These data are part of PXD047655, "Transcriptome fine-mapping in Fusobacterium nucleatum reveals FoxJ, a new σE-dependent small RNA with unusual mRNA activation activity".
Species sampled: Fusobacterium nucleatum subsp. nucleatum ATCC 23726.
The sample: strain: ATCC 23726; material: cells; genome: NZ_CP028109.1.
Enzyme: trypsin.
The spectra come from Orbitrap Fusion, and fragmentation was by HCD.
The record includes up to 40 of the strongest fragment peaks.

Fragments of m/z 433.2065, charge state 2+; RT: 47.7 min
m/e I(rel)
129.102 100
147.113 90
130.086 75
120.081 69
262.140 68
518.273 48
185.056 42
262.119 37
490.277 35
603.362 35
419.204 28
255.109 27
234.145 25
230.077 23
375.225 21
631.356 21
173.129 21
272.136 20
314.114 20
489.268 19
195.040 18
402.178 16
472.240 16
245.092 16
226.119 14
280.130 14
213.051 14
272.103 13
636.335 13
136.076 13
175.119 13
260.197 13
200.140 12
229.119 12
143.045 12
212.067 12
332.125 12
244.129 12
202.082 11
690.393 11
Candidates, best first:
- DNFNIDK (99%)
Modified residues: none | Mass error: +0.8 ppm | Protein match: Glutamate--tRNA ligase (gltX, Q8RDZ8) | Residues: 304-310
Fragment matches: 147.11: y1; 262.14: y2; 375.23: y3; 489.27: y4; 636.34: y5; 230.08: b2; 129.10: y1-H2O; 130.09: y1-NH3; 244.13: y2-H2O; 472.24: y4-NH3; 212.07: b2-H2O; 213.05: b2-NH3; 202.08: a2; 229.12: internal-ID; 262.12: internal-NF; 120.08: Imm-F